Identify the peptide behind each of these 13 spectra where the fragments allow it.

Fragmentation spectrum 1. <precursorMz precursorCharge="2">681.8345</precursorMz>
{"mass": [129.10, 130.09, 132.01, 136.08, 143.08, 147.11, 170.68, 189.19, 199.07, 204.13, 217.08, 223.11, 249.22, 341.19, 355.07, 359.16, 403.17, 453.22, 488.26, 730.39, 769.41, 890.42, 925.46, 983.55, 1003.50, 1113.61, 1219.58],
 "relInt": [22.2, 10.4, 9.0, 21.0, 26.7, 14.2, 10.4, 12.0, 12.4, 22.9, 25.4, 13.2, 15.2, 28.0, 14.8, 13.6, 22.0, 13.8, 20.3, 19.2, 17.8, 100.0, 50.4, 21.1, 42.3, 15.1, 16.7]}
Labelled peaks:
129.10	y1-18
130.09	y1-17
143.08	b2
147.11	y1
199.07	internal-SE-18
204.13	y2
217.08	internal-SE
341.19	y3
359.16	b4
488.26	y4
730.39	y6
890.42	y7
1003.50	y8
1219.58	y10
Ranking:
* AASELC(cam)ELFHGK as its M+1 isotope	high, 99%
Chemical formula: C59H92N16O19S

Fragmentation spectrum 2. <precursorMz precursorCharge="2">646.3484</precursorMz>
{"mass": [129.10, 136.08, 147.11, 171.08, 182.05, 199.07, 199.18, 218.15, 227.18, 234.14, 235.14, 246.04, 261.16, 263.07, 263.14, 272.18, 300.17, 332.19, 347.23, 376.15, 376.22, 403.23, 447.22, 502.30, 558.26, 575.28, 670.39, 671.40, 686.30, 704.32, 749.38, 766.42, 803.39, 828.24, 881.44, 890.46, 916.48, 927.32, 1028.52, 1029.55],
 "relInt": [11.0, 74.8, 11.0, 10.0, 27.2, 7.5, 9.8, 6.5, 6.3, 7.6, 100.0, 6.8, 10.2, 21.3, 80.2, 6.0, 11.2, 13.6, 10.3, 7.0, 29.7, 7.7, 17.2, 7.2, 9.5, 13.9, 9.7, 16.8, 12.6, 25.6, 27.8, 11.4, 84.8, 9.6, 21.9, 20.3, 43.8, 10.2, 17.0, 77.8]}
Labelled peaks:
129.10	y1-18
136.08	Y immonium
147.11	y1
199.18	internal-LI-28
218.15	y2
227.18	internal-LI
235.14	a2
263.14	b2
332.19	y3
376.22	b3
447.22	y4
558.26	y5-17
575.28	y5
704.32	y6
803.39	y7
916.48	y8
1029.55	y9
Ranking:
* YVLIVEQN(deam)NAK	fairly high, 95%
Chemical formula: C58H94N14O19

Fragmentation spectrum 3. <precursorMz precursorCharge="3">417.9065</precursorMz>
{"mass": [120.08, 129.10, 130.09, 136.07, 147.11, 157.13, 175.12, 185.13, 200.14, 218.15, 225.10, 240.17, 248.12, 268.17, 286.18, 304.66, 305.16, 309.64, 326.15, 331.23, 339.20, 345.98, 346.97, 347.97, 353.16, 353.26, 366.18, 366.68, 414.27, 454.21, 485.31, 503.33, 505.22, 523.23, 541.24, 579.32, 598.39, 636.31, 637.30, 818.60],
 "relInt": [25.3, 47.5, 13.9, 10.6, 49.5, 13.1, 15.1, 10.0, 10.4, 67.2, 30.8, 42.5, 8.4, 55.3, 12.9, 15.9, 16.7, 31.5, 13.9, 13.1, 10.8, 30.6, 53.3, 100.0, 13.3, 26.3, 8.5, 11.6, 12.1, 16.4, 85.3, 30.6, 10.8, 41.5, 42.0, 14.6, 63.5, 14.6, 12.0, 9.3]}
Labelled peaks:
129.10	y1-18
130.09	y1-17
147.11	y1
157.13	internal-LA-28
185.13	internal-LA
200.14	y2-18
218.15	y2
225.10	internal-SH
268.17	internal-LAT(-h2o)
326.15	b3
331.23	y3
339.20	internal-AT(-h2o)IA
353.16	internal-SHQ
414.27	y4
454.21	b4
485.31	y5
523.23	b5-18
541.24	b5
598.39	y6
636.31	b6-18
Ranking:
* TSHQSLLAT(-h2o)IAK	fairly high, 90%
Chemical formula: C55H94N16O17

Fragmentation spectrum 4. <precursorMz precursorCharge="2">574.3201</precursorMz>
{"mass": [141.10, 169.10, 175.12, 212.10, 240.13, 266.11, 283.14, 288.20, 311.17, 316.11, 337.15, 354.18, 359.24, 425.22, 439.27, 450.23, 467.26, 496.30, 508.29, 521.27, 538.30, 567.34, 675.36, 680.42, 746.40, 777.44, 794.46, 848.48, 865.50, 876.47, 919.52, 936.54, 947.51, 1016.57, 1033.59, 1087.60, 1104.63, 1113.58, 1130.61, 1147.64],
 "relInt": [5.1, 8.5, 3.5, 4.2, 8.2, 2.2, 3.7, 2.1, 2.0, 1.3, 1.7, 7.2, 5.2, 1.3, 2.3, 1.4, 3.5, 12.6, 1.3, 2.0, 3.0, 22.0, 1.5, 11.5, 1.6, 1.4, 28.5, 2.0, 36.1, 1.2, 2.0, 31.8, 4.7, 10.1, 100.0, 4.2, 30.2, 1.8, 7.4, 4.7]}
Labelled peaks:
141.10	internal-PA-28
169.10	internal-PA
175.12	y1
212.10	b2
240.13	internal-PAA
283.14	b3
288.20	y2
354.18	b4
359.24	y3
467.26	internal-PAANL
496.30	y4
538.30	internal-PAANLA
567.34	y5
680.42	y6
777.44	y7-17
794.46	y7
848.48	y8-17
865.50	y8
919.52	y9-17
936.54	y9
1016.57	y10-17
1033.59	y10
1147.64	precursor
Ranking:
* (carb)-APAANLAHALR	fairly high, 85%
* something else	very low, 15%
Chemical formula: C49H82N18O14

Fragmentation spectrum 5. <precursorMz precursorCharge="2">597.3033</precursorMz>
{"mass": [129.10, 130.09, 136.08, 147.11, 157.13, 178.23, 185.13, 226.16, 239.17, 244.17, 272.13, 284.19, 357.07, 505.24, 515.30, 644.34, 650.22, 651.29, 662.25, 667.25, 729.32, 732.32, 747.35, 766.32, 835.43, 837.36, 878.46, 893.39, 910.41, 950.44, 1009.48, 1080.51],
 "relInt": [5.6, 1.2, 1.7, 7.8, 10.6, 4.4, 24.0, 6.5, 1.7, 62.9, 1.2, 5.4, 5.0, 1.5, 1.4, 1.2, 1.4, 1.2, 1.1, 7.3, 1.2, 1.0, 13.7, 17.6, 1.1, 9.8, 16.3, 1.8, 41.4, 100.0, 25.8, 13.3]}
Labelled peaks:
129.10	y1-18
130.09	y1-17
136.08	Y immonium
147.11	y1
157.13	a2
185.13	b2
226.16	y2-18
244.17	y2
272.13	internal-RD
284.19	b3
505.24	y8^2
515.30	y4
644.34	y5
747.35	y6
893.39	y7-17
910.41	y7
950.44	b8
1009.48	y8
1080.51	y9
Ranking:
* IAVYCERDPK	high, 99%
Chemical formula: C52H84N14O16S

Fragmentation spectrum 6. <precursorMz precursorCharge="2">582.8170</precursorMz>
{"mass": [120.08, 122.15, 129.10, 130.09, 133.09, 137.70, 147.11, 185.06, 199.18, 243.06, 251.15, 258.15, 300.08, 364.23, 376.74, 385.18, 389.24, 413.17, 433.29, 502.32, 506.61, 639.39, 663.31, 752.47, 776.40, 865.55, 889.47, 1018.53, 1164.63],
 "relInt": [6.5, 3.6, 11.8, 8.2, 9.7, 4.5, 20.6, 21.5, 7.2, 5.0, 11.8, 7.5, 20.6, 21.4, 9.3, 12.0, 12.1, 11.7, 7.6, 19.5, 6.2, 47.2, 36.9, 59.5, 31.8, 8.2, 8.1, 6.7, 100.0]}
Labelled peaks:
129.10	y1-18
130.09	y1-17
147.11	y1
185.06	b2
251.15	internal-IH
258.15	y2-18
300.08	b3
364.23	internal-IIH
376.74	y6^2
389.24	y3
413.17	b4
433.29	y7^2
502.32	y4
639.39	y5
663.31	b6
752.47	y6
776.40	b7
865.55	y7
889.47	b8
1018.53	b9
1164.63	precursor
Ranking:
* SN(-nh3)DIIHLIEK	very low, 35%
* SN(-nh3)DILHLIEK	very low, 35%
* something else	very low, 30%
These differ only by I and L, which have the same mass.

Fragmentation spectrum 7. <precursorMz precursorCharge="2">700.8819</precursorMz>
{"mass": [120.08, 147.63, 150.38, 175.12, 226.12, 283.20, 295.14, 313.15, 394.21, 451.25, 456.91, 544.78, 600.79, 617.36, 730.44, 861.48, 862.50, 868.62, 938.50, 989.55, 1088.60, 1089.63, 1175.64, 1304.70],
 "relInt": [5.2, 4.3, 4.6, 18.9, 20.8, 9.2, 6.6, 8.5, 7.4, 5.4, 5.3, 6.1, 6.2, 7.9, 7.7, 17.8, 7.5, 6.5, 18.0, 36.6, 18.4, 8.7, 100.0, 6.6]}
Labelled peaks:
175.12	y1
226.12	b2
295.14	b3-18
313.15	b3
394.21	b4-18
617.36	y5
730.44	y6
861.48	y7
989.55	y8
1088.60	y9
1175.64	y10
Ranking:
* PQSVQMLTLLDR	high, 99%
Chemical formula: C60H105N17O19S

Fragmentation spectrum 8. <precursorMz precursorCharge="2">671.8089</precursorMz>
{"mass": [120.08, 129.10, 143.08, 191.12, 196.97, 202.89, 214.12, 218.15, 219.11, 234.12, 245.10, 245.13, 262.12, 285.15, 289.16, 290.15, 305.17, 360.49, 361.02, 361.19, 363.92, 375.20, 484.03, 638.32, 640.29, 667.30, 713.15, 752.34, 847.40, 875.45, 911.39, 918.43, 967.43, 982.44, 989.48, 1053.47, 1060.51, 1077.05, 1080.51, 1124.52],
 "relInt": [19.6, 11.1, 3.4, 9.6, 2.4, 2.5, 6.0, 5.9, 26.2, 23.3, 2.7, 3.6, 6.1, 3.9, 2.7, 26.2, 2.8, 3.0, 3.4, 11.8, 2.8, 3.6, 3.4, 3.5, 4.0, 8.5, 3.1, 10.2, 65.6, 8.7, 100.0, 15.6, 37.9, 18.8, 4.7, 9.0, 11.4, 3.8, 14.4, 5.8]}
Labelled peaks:
120.08	F immonium
143.08	internal-AA
191.12	a2
214.12	internal-AAA
219.11	b2
245.10	internal-PM(ox)
290.15	b3
361.19	b4
667.30	y5
847.40	y7-64
911.39	y7
918.43	y8-64
982.44	y8
1053.47	y9
1060.51	y10-64
1124.52	y10
Ranking:
* FAAAAPM(ox)YAEER	medium, 75%
* something else	very low, 25%

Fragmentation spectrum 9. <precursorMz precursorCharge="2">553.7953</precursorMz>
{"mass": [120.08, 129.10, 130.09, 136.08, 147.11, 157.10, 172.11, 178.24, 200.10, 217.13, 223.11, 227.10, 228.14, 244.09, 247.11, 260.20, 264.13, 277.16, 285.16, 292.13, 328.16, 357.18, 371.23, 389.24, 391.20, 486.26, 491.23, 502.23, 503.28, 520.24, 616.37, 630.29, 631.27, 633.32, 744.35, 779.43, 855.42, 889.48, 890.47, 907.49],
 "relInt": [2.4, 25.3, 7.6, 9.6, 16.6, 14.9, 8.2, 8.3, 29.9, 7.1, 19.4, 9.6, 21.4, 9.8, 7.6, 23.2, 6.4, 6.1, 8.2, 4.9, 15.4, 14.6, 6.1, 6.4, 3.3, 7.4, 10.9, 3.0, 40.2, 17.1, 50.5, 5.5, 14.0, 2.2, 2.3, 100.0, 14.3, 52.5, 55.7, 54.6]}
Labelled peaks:
129.10	y1-18
130.09	y1-17
136.08	Y immonium
147.11	y1
172.11	a2
200.10	b2
228.14	internal-VQ
244.09	internal-NE
260.20	y2
264.13	internal-QY-28
277.16	internal-YL
292.13	internal-QY
328.16	b3
357.18	internal-LNE
371.23	y3-18
389.24	y3
391.20	internal-VQY
486.26	y4-17
491.23	b4
503.28	y4
520.24	internal-YLNE
616.37	y5
779.43	y6
889.48	y7-18
890.47	y7-17
907.49	y7
Ranking:
* (carb)-GVQYLNEIK	fairly high, 85%
* something else	very low, 15%
Chemical formula: C49H79N13O16

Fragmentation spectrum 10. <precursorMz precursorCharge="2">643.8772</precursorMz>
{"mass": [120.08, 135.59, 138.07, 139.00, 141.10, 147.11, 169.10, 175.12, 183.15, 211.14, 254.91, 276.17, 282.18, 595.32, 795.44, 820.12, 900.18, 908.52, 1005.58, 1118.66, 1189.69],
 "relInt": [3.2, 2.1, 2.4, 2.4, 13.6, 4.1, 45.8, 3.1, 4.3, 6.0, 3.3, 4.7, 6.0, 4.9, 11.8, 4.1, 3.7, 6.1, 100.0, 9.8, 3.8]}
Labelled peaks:
141.10	a2
169.10	b2
175.12	y1
183.15	internal-LP-28
211.14	internal-LP
282.18	b3
595.32	y5
795.44	y7
908.52	y8
1005.58	y9
1118.66	y10
1189.69	y11
Ranking:
* PALPITVLYGSR	high, 99%
Chemical formula: C60H99N15O16
Peptide ends: one end was not made by the enzyme

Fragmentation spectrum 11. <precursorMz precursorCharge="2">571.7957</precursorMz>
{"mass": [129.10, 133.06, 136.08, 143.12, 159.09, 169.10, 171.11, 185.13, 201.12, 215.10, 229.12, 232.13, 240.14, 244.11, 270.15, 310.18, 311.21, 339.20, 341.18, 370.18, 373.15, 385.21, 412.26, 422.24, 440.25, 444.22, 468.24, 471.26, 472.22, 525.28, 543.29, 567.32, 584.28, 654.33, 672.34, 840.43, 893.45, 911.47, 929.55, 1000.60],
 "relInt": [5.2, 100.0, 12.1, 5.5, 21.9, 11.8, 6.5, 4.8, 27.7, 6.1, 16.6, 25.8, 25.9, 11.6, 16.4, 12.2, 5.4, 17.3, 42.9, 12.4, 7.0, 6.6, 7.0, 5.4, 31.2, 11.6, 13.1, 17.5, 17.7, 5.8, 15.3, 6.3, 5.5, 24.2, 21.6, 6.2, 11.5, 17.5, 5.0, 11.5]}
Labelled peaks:
133.06	y1
143.12	internal-AV-28
159.09	W immonium
169.10	internal-PA
171.11	internal-AV
201.12	a2
215.10	y2-17
229.12	b2
232.13	y2
240.14	internal-PAA
244.11	internal-GW
270.15	internal-TPA
310.18	b3-18
339.20	internal-PAAV
341.18	internal-TPAA
385.21	b4
444.22	internal-VGWT
471.26	y5
654.33	b6-18
672.34	b6
840.43	b8
893.45	b9-18
911.47	b9
Ranking:
* EVVGWTPAAVN	high, 99%
Chemical formula: C52H79N13O16
Peptide ends: one end was not made by the enzyme

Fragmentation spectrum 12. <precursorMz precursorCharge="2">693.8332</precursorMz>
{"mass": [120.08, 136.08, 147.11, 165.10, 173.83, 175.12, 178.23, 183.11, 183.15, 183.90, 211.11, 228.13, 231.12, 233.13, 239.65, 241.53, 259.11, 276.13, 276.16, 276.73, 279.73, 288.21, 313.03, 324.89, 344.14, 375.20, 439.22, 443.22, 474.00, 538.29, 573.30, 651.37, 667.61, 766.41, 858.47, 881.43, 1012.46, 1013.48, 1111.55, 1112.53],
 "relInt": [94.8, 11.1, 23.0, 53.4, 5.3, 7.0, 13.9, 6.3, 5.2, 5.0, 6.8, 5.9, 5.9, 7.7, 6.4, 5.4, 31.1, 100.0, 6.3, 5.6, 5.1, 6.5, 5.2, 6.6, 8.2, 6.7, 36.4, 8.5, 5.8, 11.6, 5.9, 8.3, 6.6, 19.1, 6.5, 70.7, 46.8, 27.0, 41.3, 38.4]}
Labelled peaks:
120.08	F immonium
136.08	Y immonium
147.11	y1
228.13	internal-QV
231.12	internal-VM
259.11	b2-17
276.13	b2
344.14	internal-N(deam)DI
375.20	b3
439.22	y3
538.29	y4
651.37	y5
766.41	y6
881.43	y7
1012.46	y8
1111.55	y9
Ranking:
* FQVMN(deam)DIVYEK	high, 99%
Chemical formula: C63H95N13O20S

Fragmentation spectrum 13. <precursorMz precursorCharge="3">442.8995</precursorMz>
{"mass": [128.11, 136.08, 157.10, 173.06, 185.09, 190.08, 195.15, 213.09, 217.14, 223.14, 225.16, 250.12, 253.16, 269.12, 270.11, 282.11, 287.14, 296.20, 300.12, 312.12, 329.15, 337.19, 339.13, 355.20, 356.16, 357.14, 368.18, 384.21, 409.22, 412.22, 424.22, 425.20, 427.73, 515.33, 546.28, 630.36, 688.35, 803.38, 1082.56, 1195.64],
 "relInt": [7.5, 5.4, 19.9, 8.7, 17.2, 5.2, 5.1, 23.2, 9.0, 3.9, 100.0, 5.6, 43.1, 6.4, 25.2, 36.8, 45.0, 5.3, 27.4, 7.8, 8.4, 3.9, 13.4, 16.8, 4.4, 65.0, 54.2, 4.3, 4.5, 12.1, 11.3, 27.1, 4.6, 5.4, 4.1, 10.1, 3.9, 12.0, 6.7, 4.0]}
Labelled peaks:
217.14	a2
384.21	y6^2
427.73	y7^2
515.33	y4
630.36	y5
1082.56	y9
1195.64	y10
Ranking:
* MLDLSHN(deam)NILR	low, 45%
* MLDLSHN(deam)NLLR	low, 45%
* something else	very low, 10%
These differ only by I and L, which have the same mass.

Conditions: Species listed for the study: Spodoptera frugiperda and Trichoplusia ni. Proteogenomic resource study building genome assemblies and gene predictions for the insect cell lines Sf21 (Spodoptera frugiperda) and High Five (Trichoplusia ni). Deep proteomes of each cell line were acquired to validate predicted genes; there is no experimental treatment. The proteins had been digested by trypsin. These are deconvoluted peaks, so an ion of higher charge, the precursor included, can appear at its 1+ m/z.